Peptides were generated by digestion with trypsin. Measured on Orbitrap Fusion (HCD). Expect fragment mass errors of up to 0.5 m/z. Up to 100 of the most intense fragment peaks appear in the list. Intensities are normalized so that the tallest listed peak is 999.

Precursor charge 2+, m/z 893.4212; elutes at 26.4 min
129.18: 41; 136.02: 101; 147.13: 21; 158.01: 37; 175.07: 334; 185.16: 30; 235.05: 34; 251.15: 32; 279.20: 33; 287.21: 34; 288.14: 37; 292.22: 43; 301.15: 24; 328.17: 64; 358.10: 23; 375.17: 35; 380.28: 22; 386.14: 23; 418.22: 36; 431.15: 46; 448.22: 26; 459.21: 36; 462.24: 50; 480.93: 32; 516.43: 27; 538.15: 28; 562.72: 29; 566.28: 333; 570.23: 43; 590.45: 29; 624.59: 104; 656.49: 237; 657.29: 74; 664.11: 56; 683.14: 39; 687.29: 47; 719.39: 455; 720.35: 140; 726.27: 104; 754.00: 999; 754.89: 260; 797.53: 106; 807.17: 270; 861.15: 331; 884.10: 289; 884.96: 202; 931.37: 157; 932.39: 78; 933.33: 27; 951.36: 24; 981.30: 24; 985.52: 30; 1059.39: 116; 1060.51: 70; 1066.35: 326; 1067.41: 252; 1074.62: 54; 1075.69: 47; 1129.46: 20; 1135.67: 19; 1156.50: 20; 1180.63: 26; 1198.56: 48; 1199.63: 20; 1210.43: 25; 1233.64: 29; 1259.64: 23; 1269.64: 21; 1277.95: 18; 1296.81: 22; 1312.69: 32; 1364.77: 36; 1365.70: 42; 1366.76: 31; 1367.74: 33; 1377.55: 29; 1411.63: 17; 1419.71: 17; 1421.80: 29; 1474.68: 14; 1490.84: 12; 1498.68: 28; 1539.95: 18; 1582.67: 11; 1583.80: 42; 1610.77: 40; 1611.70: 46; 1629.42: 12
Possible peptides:
1. YDYQRQ(+0.98)PDSGISSIR - moderate
Precursor neutral mass: 1784.828 Da
Ions assigned: y1 = 175.07; y2 = 288.14; y3 = 375.17; y4 = 462.24; y7 = 719.39; y9 = 931.37; y13^2 = 754.00; b2 = 279.20; b4 = 570.23; b5 = 726.27; b8 = 1067.41; b12 = 1411.63; b13 = 1498.68; b14 = 1611.70; y1-17 = 158.01; y3-17 = 358.10; y11-18 = 1198.56; b14-18^2 = 797.53; a2 = 251.15; a14 = 1583.80; parent-18^2 = 884.10; y7 13C = 720.35; y9 13C = 932.39